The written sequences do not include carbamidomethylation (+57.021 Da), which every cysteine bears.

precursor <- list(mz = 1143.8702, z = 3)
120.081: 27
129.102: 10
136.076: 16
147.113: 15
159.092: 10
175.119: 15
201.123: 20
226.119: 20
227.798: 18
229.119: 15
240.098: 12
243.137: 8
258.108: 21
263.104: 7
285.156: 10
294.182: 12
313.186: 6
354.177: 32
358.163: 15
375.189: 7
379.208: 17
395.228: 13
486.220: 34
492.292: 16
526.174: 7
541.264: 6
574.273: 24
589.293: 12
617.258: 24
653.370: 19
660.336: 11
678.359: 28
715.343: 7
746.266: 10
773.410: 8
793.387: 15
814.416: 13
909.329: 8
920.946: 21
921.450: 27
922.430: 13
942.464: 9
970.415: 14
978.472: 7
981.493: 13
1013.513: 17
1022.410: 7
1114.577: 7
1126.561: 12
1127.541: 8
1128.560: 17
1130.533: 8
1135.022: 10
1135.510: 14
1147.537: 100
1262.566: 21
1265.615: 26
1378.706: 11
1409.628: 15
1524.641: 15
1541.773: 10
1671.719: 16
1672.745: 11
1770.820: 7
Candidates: {"DIEQM[Oxidation]PQQPTYVQALFDFDPQEDGELGFR": "moderate", "DIEQMPQQP[Oxidation]TYVQALFDFDPQEDGELGFR": "very low"}
Source protein: Growth factor receptor-bound protein 2 (Grb2, Q60631); Measured neutral mass: 3428.589 Da
Fragment ions, taking the likeliest candidate:
- 175.119: y1 +R
- 379.208: y3 +GF
- 492.292: y4 +L
- 678.359: y6 +GE
- 793.387: y7 +D
- 922.430: y8 +E
- 1147.537: y10 +PQ
- 574.273: y10++
- 1262.566: y11 +D
- 1409.628: y12 +F
- 1524.641: y13 +D
- 1671.719: y14 +F
- 229.119: b2 +DI
- 358.163: b3 +E
- 486.220: b4 +Q
- 660.336: y6-H2O
- 1130.533: y10-NH3
- 201.123: a2
- 226.119: internal-PQ
- 240.098: internal-EQ-H2O
- 258.108: internal-EQ
- 263.104: internal-FD
- 313.186: internal-QAL
- 354.177: internal-PQQ
- 715.343: internal-PQQPTY
- 120.081: Imm-F
- 136.076: Imm-Y

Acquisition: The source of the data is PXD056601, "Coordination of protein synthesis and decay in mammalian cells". Sample organism: Mus musculus. FASP digestion (TCEP reduction, iodoacetamide alkylation, trypsin/LysC), C18 StageTip desalting; nanoLC on 50 cm C18 column, 150 min gradient, Orbitrap Exploris 480, data-dependent HCD acquisition, label-free quantification. Enzyme: trypsin. The instrument was Orbitrap Exploris 480, and the fragmentation method was HCD.